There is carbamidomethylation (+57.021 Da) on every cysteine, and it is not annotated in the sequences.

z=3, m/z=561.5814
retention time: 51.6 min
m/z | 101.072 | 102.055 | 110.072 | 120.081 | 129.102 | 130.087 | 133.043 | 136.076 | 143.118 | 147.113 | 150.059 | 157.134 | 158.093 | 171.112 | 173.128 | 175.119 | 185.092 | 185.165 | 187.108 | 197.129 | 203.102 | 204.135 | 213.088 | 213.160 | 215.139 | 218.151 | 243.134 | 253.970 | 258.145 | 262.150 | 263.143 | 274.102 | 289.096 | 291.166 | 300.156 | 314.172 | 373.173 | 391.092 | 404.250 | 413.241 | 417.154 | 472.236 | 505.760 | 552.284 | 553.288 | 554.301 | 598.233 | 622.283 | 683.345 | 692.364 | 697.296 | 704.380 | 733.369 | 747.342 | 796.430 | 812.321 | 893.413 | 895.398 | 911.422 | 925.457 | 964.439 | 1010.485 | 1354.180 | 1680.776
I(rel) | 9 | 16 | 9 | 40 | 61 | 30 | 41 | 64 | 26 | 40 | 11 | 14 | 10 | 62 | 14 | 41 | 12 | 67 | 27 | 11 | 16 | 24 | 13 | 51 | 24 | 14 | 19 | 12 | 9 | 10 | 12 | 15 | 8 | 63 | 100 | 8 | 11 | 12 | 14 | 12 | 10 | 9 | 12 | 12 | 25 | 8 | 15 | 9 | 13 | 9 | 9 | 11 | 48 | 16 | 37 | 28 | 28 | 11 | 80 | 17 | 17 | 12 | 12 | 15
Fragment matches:
m/z 291.166: y3
m/z 129.102: y1-H2O
m/z 733.369: y7
m/z 133.043: imm. C(cam)
m/z 147.113: y1
m/z 130.087: y1-NH3
m/z 893.413: y8
m/z 187.108: b2
m/z 204.135: y2
m/z 964.439: y9
m/z 274.102: int(SDA)
m/z 404.250: y4
m/z 391.092: int(CDD)
m/z 373.173: b4
m/z 472.236: b5
m/z 258.145: int(AVS)
Best match: VSDAVSCACDDVISGK
Confidence: high, 99%
Also possible: none
Modified residues: only the fixed ones
Formula: C66H111N19O28S2
Theoretical neutral mass: 1681.7287 Da
Precursor mass error: -3.8 ppm
Intensity explained: 30%
Cleavages seen: 10 of 15
Protein match: fumarate hydratase (Fum2, Q9W3X5)
Position in protein: 108-123
Residues whose order the peaks leave open: V1-S2, D3-A4, S6-C7, D10-V12

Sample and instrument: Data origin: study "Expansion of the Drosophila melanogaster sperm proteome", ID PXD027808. organism=Drosophila melanogaster. Experimental condition: strain: w1118; material: sperm from seminal vesicles; time: 7 days old; medium: cornmeal medium. Proteins were subjected to digestion with trypsin. The peptides were measured on Q Exactive.